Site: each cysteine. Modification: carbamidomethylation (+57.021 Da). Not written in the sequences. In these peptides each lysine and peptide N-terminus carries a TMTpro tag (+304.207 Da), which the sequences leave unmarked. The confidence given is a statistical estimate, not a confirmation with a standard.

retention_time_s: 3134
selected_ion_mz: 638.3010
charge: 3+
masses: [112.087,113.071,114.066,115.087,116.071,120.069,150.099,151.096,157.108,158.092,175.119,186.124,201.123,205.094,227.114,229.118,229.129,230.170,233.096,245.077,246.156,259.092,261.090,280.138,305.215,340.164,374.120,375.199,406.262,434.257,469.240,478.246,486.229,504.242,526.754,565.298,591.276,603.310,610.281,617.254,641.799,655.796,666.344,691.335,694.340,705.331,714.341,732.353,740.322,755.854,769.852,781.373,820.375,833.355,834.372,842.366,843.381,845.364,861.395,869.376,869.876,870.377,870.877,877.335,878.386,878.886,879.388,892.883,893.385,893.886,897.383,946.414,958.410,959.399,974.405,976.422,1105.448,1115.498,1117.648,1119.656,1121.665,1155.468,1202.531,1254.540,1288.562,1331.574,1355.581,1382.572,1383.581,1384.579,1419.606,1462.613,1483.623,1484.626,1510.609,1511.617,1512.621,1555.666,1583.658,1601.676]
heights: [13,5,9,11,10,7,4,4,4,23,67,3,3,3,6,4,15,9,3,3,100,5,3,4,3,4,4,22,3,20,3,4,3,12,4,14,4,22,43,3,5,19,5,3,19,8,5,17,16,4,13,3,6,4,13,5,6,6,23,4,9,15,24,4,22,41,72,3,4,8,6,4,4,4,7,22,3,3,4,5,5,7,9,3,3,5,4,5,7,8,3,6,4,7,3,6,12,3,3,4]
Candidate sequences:
* EMESRDEEVEEAR, probability 99%
Mods: only the fixed ones
Calculated mass: 1911.8805 Da
Precursor error: +0.4 ppm
Matched intensity: 58%
Backbone bonds with an ion: 12 of 12
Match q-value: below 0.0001
Observed mass: 1911.881 Da
Order not shown by the fragments: none
Identified fragments: 175.119 -> y1+, 246.156 -> y2+, 375.199 -> y3+, 504.242 -> y4+, 603.310 -> y5+, 732.353 -> y6+, 861.395 -> y7+, 976.422 -> y8+, 610.281 -> y10++, 740.322 -> y12++, 434.257 -> b1+, 565.298 -> b2+, 694.340 -> b3+, 781.373 -> b4+, 469.240 -> b5++, 526.754 -> b6++, 591.276 -> b7++, 655.796 -> b8++, 705.331 -> b9++, 769.852 -> b10++, 834.372 -> b11++, 157.108 -> y1-H2O+, 158.092 -> y1-NH3+, 229.129 -> y2-NH3+, 486.229 -> y4-H2O+, 714.341 -> y6-H2O+, 843.381 -> y7-H2O+, 958.410 -> y8-H2O+, 959.399 -> y8-NH3+, 1115.498 -> y9-NH3+, 1202.531 -> y10-NH3+, 1331.574 -> y11-NH3+, 1462.613 -> y12-NH3+, 406.262 -> a1+, 666.344 -> a3+, 201.123 -> internal-EV-CO, 229.118 -> internal-EV, 233.096 -> internal-ME-CO, 245.077 -> internal-DE, 259.092 -> internal-EE, 261.090 -> internal-ME, 374.120 -> internal-DEE, 112.087 -> Imm-R-NH3, 305.215 -> cleaved tag

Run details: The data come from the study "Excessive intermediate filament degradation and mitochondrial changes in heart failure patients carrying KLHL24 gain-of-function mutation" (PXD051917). Source species: Homo sapiens. The protease used was trypsin. Instrument: Orbitrap Exploris 480, HCD.